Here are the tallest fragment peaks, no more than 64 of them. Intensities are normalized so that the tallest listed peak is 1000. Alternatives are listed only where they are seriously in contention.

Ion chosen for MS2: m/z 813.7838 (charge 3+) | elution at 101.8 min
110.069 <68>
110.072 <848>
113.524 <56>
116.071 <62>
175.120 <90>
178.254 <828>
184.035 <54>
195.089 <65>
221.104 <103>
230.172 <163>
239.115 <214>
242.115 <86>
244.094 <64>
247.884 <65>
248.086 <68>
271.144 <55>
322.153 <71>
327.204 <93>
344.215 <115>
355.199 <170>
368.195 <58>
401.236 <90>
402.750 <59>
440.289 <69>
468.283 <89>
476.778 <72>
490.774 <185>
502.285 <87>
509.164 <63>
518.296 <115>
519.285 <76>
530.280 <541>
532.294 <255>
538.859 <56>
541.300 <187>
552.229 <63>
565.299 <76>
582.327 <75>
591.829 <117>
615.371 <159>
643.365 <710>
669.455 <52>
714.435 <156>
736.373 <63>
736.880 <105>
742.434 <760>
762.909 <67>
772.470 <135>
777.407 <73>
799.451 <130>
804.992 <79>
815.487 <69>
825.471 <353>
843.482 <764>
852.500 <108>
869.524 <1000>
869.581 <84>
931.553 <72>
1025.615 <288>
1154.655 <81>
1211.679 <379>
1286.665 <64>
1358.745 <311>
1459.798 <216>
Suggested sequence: (+229.16)-NGELVTHTFGEGVPSGLLNLR, 0.99
Modified residues: a TMT 6/10/11-plex tag on the N-terminus; Intensity explained: 75%; Organism: Desulfitobacterium hafniense; Precursor neutral mass: 2438.330 Da; Residues the ladder does not order: S15-L20
Assignments: Imm-H = 110.072 | y1 = 175.120 | int(TH-H2O) = 221.104 | tag ion = 230.172 | int(TH) = 239.115 | int(PSG) = 242.115 | int(GEG) = 244.094 | b1 = 344.215 | int(PSGL) = 355.199 | b2 = 401.236 | int(PSGLL) = 468.283 | b7 2+ = 490.774 | a3 = 502.285 | b3 = 530.280 | b8-H2O 2+ = 532.294 | b8 2+ = 541.300 | int(PSGLLN) = 582.327 | a4 = 615.371 | b4 = 643.365 | a5 = 714.435 | b12 2+ = 736.373 | b12 2+ 13C = 736.880 | b5 = 742.434 | y7 = 772.470 | a6 = 815.487 | b6-H2O = 825.471 | b6 = 843.482 | y8-NH3 = 852.500 | y8 = 869.524 | y10 = 1025.615 | y11 = 1154.655 | y12 = 1211.679 | y13 = 1358.745 | y14 = 1459.798

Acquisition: organism=Desulfitobacterium hafniense DCB-2. Conditions of this sample: strain: DCB-2; material: cells; extract: OFF-Gel peptide fraction; fraction: 05. The protein sample was treated with trypsin for digestion. Instrument: Orbitrap Fusion Lumos; fragmentation: HCD.